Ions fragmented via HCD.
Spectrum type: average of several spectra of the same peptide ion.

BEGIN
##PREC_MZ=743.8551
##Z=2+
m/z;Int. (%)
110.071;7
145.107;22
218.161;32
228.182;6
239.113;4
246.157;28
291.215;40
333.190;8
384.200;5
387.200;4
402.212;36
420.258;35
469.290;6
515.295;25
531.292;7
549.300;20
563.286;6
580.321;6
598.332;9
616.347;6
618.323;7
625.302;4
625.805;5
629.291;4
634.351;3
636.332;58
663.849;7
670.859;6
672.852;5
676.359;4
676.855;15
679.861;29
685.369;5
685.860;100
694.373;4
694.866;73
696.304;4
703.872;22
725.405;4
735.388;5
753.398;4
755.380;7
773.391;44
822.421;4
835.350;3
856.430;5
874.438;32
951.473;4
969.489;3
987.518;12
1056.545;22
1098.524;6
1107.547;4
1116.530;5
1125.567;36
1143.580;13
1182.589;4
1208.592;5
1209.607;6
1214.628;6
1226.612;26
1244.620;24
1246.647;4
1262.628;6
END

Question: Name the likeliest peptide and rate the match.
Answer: (itraq4)-TSS(ph)LTHSEEK(itraq4)
Chance of being right: 0.98
Other candidates: n/a

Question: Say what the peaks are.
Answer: 291.215 = y1; 420.258 = y2; 549.300 = y3; 636.332 = y4; 773.391 = y5; 387.200 = y5++; 874.438 = y6; 987.518 = y7; 246.157 = b1; 333.190 = b2; 531.292 = y3-H2O; 618.323 = y4-H2O; 755.380 = y5-H2O; 856.430 = y6-H2O; 1056.545 = y8-H3PO4; 1143.580 = y9-H3PO4; 402.212 = b3-H3PO4; 515.295 = b4-H3PO4; 616.347 = b5-H3PO4; 696.304 = b5-H2O; 753.398 = b6-H3PO4; 1098.524 = b9-H3PO4; 218.161 = a1; 694.866 = parent-H3PO4++; 239.113 = internal TH; 110.071 = immonium H; 145.107 = tag ion

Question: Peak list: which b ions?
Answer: b1 and b2.

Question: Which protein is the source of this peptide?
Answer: Ran-binding protein 3 (Ranbp3, Q9CT10), residues 56 to 65.

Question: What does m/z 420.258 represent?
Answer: The ion observed at m/z 420.258 is y2. It represents the last 2 residues (EK), charge 1+.